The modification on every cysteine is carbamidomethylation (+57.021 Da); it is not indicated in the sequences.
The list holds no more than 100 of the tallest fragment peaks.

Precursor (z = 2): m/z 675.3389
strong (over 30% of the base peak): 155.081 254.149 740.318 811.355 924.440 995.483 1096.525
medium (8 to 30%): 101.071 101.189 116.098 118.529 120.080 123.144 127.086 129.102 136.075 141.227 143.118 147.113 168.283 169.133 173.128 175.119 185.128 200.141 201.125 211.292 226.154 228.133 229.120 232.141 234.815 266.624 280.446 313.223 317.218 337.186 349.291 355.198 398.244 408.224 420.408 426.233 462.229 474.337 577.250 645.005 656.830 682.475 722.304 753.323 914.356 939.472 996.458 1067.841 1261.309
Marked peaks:
175.119	y1
232.141	y2
462.229	y4
577.250	y5
740.318	y6
811.355	y7
924.440	y8
995.483	y9
1096.525	y10
155.081	b2
254.149	b3
355.198	b4
426.233	b5
722.304	y6-H2O
337.186	b4-H2O
408.224	b5-H2O
127.086	a2
226.154	a3
173.128	int(VT-CO)
185.128	int(AI)
201.125	int(VT)
136.075	Y immonium
Peptide: GPVTAIAYDTEGR
Estimated probability: 99%
Elemental formula: C58H92N16O21
Monoisotopic mass: 1348.6623 Da
Mass error: +0.7 ppm
Source protein: BING4 C-terminal domain-containing protein (AXG93_1502s1240, A0A176WDN7)
Residues: 291-303
Protein's organism: Marchantia polymorpha
Residues whose order the peaks leave open: G1-P2, T10-E11

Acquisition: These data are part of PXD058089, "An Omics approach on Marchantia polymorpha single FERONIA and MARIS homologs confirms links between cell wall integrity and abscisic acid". Species sampled: Marchantia polymorpha. Experimental condition: run type: fraction series; material: thallus with rhizoids; pooled conditions: Tak-1, Tak-2, Mpfer-1, Mpmri-1; extract: strong cation exchange fractionation; fraction: SCX fraction 6. The proteins were cleaved with trypsin. The measurements used Q Exactive Plus as the mass spectrometer and HCD for fragmentation.